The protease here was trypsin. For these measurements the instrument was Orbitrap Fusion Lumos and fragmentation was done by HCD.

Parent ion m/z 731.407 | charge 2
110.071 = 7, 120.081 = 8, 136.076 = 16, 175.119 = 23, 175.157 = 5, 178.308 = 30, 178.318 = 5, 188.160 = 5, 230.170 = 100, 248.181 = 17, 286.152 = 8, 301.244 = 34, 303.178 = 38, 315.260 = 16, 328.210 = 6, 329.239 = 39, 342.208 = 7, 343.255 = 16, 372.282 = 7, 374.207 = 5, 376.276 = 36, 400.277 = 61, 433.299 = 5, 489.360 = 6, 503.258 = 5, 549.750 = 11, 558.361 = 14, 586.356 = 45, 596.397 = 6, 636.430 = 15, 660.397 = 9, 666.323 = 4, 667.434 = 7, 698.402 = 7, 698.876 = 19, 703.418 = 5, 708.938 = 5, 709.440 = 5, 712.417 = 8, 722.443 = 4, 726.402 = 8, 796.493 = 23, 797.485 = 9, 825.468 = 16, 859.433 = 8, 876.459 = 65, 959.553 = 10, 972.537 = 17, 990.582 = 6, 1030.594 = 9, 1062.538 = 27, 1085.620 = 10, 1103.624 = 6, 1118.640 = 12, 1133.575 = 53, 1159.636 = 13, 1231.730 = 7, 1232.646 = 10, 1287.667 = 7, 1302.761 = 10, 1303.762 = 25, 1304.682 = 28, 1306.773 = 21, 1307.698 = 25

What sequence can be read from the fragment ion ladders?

For precursor m/z 731.407 and charge 2+: neutral mass 1460.799 Da.

y series, C-terminal end first, starting from the mass of water plus a proton (19.018):
y1 175.119: +156.101 = R
y2 303.178: +128.059 = Q
y4 503.258: +200.080 = a gap that could be A + E
y5 666.323: +163.065 = Y
y7 876.459: +210.136 = a gap that could be L/I + P
y8 1062.538: +186.079 = W
y9 1133.575: +71.037 = A
Subtracting the last y ion from MH+: 328.23 = V with the terminal +229.16

b ladder as read from the N-terminus, with a proton (1.007) as the base:
b1 329.239: +328.232 = V with the terminal +229.16
b2 400.277: +71.038 = A
b3 586.356: +186.079 = W
b5 796.493: +210.137 = a gap that could be L/I + P
b6 959.553: +163.060 = Y
b7 1030.594: +71.041 = A
b8 1159.636: +129.042 = E
Between the last b ion and the whole peptide (MH+ - H2O): 284.16 = a gap that could be Q + R

Combined: [TMT6plex]-VAW{210.137}YAEQR. These steps give only the mass of each gap.

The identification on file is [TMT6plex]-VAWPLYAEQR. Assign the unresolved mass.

PL weighs 210.137, for the gap of 210.137.
Peptide mass: 1460.798 Da (calculated).

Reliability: near certain, 99%
Labelled peaks: y1 +R 175.119, y2 +Q 303.178, y4 +AE 503.258, y5 +Y 666.323, y7 +PL 876.459, y8 +W 1062.538, y9 +A 1133.575, b1 +[TMT6plex]-V 329.239, b2 +A 400.277, b3 +W 586.356, b5 +PL 796.493, b6 +Y 959.553, b7 +A 1030.594, b8 +E 1159.636, y2-NH3 286.152, y7-NH3 859.433, a1 301.244, a2 372.282, a3 558.361, internal PLY 374.207, immonium Y 136.076, tag ion 230.170